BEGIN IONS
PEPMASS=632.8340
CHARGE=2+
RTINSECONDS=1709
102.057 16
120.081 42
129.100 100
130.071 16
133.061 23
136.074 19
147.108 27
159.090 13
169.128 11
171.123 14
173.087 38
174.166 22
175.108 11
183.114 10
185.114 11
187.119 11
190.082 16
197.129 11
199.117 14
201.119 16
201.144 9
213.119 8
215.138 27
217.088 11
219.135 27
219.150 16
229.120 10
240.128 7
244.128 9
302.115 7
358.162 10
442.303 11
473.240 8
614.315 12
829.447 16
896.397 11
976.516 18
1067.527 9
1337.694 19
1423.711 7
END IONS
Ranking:
1. FVEKPVEFVGN | likely
Measured neutral mass: 1263.653 Da
What each peak is:
102.057 Imm-E
120.081 Imm-F
133.061 y1+
190.082 y2+
219.150 a2+
829.447 b7+
976.516 b8+

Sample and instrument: Protease: trypsin.